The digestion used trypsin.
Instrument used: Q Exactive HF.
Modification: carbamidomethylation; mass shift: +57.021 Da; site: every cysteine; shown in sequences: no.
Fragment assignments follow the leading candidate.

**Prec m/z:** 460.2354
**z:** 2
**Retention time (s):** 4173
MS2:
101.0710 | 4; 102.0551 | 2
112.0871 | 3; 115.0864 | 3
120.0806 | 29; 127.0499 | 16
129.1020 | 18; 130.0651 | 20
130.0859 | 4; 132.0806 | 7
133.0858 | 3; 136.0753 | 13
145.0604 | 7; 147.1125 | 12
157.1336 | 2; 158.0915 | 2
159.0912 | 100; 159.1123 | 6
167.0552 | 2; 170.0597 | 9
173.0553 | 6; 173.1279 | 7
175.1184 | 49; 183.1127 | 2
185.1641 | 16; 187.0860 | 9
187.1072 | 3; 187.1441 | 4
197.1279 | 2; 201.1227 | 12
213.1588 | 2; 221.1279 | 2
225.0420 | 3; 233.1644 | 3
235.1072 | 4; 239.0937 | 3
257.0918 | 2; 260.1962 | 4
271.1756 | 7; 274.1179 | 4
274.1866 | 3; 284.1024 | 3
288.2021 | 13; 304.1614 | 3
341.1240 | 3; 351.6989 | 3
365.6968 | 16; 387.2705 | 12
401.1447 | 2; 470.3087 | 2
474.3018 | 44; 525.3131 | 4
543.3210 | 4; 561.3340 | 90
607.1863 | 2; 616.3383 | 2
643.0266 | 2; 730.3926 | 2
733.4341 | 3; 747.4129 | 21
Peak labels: y1 = 175.1184, y2 = 288.2021, y3 = 387.2705, y4 = 474.3018, y5 = 561.3340, y6 = 747.4129, b2 = 173.0553, y1-NH3 = 158.0915, y2-NH3 = 271.1756, y5-H2O = 543.3210, y6-NH3 = 730.3926, y6-NH3++ = 365.6968, b3-H2O = 341.1240, a2 = 145.0604, int. SV-CO = 159.1123, int. VI-CO = 185.1641, int. SV = 187.1072, int. VI = 213.1588, int. WS = 274.1179, imm. R-NH3 = 112.0871, imm. W = 159.0912
Interpretation: GDWSSVIR (confidence 99%)
Modifications: none
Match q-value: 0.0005
Observed mass: 918.456 Da
Order not fixed by the main ion series: G1-D2